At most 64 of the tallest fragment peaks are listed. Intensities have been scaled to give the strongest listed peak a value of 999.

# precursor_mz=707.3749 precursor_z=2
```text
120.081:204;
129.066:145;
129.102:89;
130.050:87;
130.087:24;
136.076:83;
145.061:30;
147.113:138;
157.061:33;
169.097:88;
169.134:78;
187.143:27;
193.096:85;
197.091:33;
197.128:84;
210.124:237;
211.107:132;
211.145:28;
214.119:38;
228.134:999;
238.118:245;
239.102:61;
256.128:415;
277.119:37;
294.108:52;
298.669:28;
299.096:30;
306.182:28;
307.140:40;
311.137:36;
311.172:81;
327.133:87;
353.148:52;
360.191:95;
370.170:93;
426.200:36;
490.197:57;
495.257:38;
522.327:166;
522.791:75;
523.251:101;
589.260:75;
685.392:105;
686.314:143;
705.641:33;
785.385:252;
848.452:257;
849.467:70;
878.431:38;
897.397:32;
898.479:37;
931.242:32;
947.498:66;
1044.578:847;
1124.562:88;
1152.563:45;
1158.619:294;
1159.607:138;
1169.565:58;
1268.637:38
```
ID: (+42.01)-NVNPVYYYVIK [50%]
Measured neutral mass: 1412.735 Da
Fragment matches: y(1)+ at 147.113, y(4)+ at 522.327, y(5)+ at 685.392, y(6)+ at 848.452, y(8)+ at 1044.578, y(8)++ at 522.791, y(9)+ at 1158.619, b(1)+ at 157.061, b(2)+ at 256.128, b(3)+ at 370.170, y(1)-H2O+ at 129.102, y(1)-NH3+ at 130.087, b(2)-H2O+ at 238.118, b(2)-NH3+ at 239.102, b(3)-NH3+ at 353.148, a(1)+ at 129.066, a(2)+ at 228.134, PV-CO internal at 169.134, PV internal at 197.128, VN internal at 214.119, VNP internal at 311.172, YY internal at 327.133, PVY internal at 360.191, VYY internal at 426.200, YYY internal at 490.197, PVYY internal at 523.251, PVYYY internal at 686.314, PVYYYV internal at 785.385, imm Y at 136.076

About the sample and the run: organism=Flavobacterium johnsoniae. Conditions of this sample: strain: CJ1827 (streptomycin-resistant derivative of ATCC 17061); material: cell lysate; medium: Casitone Yeast Extract (CYE); extract: anti-GFP co-immunoprecipitation after DSSO cross-linking. Proteins were digested with trypsin. Measured on Q Exactive Plus. Peaks come from MaxQuant's processed lists, in which most multiply charged fragments are given as 1+.